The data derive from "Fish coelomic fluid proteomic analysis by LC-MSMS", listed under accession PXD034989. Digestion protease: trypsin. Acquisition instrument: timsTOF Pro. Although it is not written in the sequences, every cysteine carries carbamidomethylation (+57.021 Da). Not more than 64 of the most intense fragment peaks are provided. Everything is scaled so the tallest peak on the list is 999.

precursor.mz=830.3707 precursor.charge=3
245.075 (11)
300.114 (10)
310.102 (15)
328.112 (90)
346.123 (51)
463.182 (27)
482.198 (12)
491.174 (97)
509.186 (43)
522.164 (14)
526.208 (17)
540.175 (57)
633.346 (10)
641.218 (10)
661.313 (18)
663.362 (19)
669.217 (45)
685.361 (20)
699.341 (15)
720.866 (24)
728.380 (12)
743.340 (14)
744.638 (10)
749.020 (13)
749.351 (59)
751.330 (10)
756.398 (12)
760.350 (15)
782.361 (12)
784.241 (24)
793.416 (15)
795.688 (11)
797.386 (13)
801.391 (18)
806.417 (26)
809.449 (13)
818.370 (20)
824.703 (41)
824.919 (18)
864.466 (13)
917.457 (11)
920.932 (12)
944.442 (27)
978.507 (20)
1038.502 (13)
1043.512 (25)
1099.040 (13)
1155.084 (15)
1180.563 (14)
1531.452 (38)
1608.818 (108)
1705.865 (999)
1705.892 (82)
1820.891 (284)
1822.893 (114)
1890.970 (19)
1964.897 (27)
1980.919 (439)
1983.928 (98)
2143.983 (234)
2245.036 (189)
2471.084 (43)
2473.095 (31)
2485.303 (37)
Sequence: DETYCDPPALFHVSGDYSFIR
Confidence in the match: 99%
Elemental formula: C112H157N27O36S
Precursor error: -4.1 ppm
Matched intensity: 74%
Precursor neutral mass: 2488.090 Da
Order taken from the database: D1-E2, P8-A9, L10-F11, S14-D16, Y17-R21
Fragment annotation:
  245.075 b(2)+
  328.112 b(3)-H2O+
  346.123 b(3)+
  491.174 b(4)-H2O+
  509.186 b(4)+
  540.175 internal TYCD
  641.218 a(5)+
  663.362 internal PPALFH
  669.217 b(5)+
  685.361 y(5)+
  720.866 y(12)++
  749.020 y(19)+++
  784.241 b(6)+
  824.703 parent-NH3+++
  944.442 y(8)+
  1043.512 y(9)+
  1180.563 y(10)+
  1608.818 y(14)+
  1705.865 y(15)+
  1820.891 y(16)+
  1980.919 y(17)+
  2143.983 y(18)+
  2245.036 y(19)+